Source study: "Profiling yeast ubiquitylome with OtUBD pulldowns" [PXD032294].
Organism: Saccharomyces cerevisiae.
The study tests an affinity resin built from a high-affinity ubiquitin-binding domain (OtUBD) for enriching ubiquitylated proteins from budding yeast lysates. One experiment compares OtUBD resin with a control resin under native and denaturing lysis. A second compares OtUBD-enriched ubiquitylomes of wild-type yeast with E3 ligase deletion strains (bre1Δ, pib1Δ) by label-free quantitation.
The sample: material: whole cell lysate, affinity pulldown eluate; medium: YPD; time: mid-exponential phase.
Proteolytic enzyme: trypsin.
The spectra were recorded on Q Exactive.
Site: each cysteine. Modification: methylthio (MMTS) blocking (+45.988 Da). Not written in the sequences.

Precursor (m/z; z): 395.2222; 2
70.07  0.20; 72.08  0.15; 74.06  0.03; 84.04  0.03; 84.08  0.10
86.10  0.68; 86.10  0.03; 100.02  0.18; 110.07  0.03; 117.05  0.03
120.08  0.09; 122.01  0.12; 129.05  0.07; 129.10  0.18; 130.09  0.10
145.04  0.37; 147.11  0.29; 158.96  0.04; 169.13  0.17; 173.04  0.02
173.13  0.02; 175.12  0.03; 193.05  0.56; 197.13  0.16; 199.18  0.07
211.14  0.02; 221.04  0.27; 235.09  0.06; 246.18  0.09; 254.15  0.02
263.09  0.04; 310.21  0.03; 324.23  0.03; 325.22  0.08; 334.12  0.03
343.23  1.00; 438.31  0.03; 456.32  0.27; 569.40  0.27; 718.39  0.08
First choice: ACLLPVK, confident, 99%
Molecular formula: C35H64N8O8S2
Precursor mass error: +1.3 ppm
Backbone bonds with an ion: 6 of 6
Observed mass: 788.430 Da
Ion assignments:
70.07  Imm-P
72.08  Imm-V
84.08  Imm-K-NH3
86.10  Imm-L/I
129.10  y1-H2O
130.09  y1-NH3
147.11  y1
169.13  PV-CO internal
193.05  a2
197.13  PV internal
211.14  LP internal
221.04  b2
235.09  CL-CO internal
246.18  y2
263.09  CL internal
310.21  LPV internal
324.23  LLP internal
325.22  y3-H2O
334.12  b3
343.23  y3
438.31  y4-H2O
456.32  y4
569.40  y5
718.39  y6